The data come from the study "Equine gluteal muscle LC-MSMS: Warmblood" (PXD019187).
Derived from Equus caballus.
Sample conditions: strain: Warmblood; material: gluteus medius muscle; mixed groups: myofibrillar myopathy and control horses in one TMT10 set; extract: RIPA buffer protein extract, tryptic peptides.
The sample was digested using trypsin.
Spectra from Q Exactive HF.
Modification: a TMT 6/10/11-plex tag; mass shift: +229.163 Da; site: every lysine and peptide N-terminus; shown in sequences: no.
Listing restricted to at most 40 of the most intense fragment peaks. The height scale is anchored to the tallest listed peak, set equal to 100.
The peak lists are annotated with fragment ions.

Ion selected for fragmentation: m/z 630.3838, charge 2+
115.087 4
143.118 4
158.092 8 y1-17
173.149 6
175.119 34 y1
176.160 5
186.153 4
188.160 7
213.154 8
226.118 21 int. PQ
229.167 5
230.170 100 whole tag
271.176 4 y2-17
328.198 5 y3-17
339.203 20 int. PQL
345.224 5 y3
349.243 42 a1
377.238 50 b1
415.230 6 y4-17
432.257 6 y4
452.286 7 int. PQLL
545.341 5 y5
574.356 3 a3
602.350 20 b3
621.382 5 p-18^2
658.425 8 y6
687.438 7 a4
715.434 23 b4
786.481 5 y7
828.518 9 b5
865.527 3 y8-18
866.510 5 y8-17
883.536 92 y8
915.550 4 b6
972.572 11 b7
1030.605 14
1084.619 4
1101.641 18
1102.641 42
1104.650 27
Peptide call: FPQLLSGIR
Reliability: 0.99
PTMs: only the fixed ones
Source protein: adenosylhomocysteinase (LOC100069299, A0A3Q2HUY8)
Precursor neutral mass: 1258.753 Da
Order not fixed by the main ion series: none